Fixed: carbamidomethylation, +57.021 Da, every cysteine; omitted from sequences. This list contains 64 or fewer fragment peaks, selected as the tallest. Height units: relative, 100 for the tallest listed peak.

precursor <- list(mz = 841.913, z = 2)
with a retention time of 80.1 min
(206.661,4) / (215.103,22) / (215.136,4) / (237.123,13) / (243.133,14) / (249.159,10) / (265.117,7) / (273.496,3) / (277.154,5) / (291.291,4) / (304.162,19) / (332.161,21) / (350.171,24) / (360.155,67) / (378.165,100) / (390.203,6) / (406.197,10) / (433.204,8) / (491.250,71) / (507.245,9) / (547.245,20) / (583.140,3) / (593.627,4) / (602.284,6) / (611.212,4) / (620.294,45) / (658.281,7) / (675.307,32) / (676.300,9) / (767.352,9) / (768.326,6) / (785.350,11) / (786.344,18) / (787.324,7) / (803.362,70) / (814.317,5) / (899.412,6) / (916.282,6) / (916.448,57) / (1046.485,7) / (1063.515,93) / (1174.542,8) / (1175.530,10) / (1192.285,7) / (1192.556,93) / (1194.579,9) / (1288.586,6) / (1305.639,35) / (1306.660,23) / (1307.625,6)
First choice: [+42.0106]-ATYLEFIQQNEER
Match confidence: high, 90%
Close rivals: none
Matched intensity: 87%
From protein: Protein transport protein Sec23B (SEC23B, Q15437)
Location: 2-14
Organism: Homo sapiens
Observed mass: 1681.811 Da
Residues whose order the peaks leave open: A1-T2, E12-R13
Fragment assignments: 304.16 is y2, 433.20 is y3, 547.25 is y4, 675.31 is y5, 803.36 is y6, 916.45 is y7, 1063.52 is y8, 1192.56 is y9, 1305.64 is y10, 215.10 is b2, 378.17 is b3, 491.25 is b4, 620.29 is b5, 767.35 is b6, 658.28 is y5-17, 785.35 is y6-18, 786.34 is y6-17, 899.41 is y7-17, 1046.49 is y8-17, 1174.54 is y9-18, 1175.53 is y9-17, 360.16 is b3-18, 602.28 is b5-18, 350.17 is a3, 237.12 is internal-TY-28, 243.13 is internal-LE, 249.16 is internal-YL-28, 265.12 is internal-TY, 277.15 is internal-YL, 390.20 is internal-LEF, 406.20 is internal-YLE, 507.25 is internal-TYLE

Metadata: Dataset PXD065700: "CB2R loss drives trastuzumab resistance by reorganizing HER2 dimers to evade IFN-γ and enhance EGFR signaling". The analysed material came from Homo sapiens. Cell lysis in GST buffer, co-immunoprecipitation (G-Sepharose or anti-HA beads), SDS-PAGE, in-gel trypsin digestion; nano Easy-nLC 1000 C18, 102-min gradient, Q Exactive DDA top 15; Mascot/Proteome Discoverer search. The sample: strain: HEK293T; material: cells; genotype: wild type. Peptides were generated by digestion with trypsin. Acquisition: HCD on Q Exactive.